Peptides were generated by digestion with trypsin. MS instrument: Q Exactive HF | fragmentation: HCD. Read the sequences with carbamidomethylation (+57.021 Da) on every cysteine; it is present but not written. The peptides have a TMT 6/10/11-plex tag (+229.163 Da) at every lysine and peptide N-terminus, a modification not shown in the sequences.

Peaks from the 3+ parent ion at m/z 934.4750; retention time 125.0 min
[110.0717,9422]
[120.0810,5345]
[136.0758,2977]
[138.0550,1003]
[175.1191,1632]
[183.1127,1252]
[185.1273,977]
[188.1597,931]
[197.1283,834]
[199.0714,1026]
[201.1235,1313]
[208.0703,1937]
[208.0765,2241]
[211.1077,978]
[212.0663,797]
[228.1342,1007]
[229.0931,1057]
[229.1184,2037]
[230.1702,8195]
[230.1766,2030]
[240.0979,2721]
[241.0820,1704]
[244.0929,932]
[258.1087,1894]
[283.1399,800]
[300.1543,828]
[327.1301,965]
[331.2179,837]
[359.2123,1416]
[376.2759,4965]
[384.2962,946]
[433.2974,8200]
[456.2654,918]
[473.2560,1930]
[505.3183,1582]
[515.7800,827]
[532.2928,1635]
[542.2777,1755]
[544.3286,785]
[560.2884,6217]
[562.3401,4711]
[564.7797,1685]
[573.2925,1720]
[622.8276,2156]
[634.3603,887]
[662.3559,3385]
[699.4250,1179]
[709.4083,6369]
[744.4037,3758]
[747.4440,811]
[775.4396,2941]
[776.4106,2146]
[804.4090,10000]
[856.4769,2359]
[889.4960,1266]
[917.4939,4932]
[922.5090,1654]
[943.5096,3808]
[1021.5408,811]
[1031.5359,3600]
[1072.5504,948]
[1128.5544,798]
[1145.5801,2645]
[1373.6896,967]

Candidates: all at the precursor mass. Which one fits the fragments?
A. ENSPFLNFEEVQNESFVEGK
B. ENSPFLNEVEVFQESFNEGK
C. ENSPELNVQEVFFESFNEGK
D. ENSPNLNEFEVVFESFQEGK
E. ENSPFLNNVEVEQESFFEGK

E
How many b and y ions does each candidate match? 9 for A, 9 for B, 6 for C, 6 for D and 15 for E.

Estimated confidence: 99%
Peak assignments:
804.4090,b5+
433.2974,y2+
230.1702,intact tag
709.4083,y4+
560.2884,b3+
120.0810,F immonium
376.2759,y1+
917.4939,b6+
562.3401,y3+
943.5096,y6+
1031.5359,b7+
240.0979,int. EQ-H2O
1145.5801,b8+
856.4769,y5+
776.4106,a5+
229.1184,int. VE
473.2560,b2+
258.1087,int. EQ
542.2777,b3-H2O+
532.2928,a3+
359.2123,b1+
201.1235,int. VE-CO
889.4960,a6+
229.0931,int. NN
228.1342,int. LN
211.1077,int. VE-H2O
1373.6896,b10+
1072.5504,y7+
331.2179,a1+
1128.5544,b8-NH3+
544.3286,y3-H2O+